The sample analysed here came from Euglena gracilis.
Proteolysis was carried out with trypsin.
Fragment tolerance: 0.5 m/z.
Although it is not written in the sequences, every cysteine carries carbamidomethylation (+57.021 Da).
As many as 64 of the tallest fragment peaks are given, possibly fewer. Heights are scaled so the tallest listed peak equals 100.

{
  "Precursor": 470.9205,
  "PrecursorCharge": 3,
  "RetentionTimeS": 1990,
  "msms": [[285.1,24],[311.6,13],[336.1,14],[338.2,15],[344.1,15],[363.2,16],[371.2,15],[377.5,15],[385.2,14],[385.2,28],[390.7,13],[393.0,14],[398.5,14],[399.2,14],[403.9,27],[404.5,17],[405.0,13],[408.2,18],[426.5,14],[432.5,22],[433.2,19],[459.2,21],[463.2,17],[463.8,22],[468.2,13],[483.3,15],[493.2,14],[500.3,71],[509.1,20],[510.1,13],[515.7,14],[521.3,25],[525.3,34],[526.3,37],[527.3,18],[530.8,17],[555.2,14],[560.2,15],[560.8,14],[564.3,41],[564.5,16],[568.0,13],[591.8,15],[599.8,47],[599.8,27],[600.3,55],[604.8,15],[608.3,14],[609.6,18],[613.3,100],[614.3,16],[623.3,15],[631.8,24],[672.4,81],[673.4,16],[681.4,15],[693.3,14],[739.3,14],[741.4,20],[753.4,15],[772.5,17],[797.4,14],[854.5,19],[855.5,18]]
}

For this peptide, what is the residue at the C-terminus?
Residue: arginine (R).

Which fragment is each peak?
  613.3 y5
  500.3 y4
  600.3 y11^2
  564.3 y10^2
  385.2 y3
  741.4 y6
  854.5 y7
  614.3 y5 13C
  483.3 y4-17 or y8-18^2
  371.2 b4 or y6^2

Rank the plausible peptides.
DPASGELKLDLPR - very strong